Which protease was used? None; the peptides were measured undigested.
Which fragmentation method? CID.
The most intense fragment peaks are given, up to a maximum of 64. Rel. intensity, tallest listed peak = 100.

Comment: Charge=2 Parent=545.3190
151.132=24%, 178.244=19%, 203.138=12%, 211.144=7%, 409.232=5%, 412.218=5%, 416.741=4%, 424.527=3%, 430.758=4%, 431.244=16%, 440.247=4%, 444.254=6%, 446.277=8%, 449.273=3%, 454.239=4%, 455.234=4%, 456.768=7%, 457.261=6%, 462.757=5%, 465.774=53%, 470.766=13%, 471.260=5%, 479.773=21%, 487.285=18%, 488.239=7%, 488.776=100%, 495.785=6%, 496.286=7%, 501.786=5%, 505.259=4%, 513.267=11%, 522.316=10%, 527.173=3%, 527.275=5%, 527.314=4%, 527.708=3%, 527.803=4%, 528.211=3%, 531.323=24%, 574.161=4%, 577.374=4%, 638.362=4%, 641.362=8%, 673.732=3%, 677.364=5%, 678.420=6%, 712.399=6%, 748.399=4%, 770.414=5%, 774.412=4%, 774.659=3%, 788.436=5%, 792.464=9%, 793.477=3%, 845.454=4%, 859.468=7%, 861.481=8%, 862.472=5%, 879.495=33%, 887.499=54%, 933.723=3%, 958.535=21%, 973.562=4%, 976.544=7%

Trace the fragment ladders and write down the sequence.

A neutral mass of 1088.623 Da follows from the precursor at m/z 545.3190 with charge 2+.

Reading from the C-terminal end, the y series starts at water plus a proton (19.018):
y2 203.138: +184.120 = a gap that fits A + L/I (order open)
y4 449.273: +246.135 = a gap that fits F + V (order open)
y5 577.374: +128.101 = K
y6 678.420: +101.046 = T
y7 792.464: +114.044 = N
y8 879.495: +87.031 = S
y9 976.544: +97.049 = P
The last y ion falls 113.09 short of MH+, which corresponds to L/I

Stepping through the b ions from the N-terminus, beginning from a proton (1.007):
b2 211.144: +210.137 = a gap that fits L/I + P (order open)
b4 412.218: +201.074 = a gap that fits N + S (order open)
b5 513.267: +101.049 = T
b6 641.362: +128.095 = K
b7 788.436: +147.074 = F
b8 887.499: +99.063 = V
b9 958.535: +71.036 = A
Going from the last b ion to the whole peptide (MH+ minus water): 113.09 = L/I

The match is LPSNTKFVAL (calculated mass 1088.623 Da). The steps do not tell L from I, so the letters chosen there are not shown by the ladders.

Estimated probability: 99%
Assigned peaks: 203.14 y2 +AL | 449.27 y4 +FV | 577.37 y5 +K | 678.42 y6 +T | 792.46 y7 +N | 879.50 y8 +S | 440.25 y8^2 | 976.54 y9 +P | 488.78 y9^2 | 211.14 b2 +LP | 412.22 b4 +SN | 513.27 b5 +T | 641.36 b6 +K | 788.44 b7 +F | 887.50 b8 +V | 444.25 b8^2 | 958.54 b9 +A | 479.77 b9^2 | 861.48 y8-H2O | 862.47 y8-NH3 | 431.24 y8-H2O^2 | 770.41 b7-H2O | 470.77 b9-H2O^2 | 471.26 b9-NH3^2 | 446.28 internal KFVA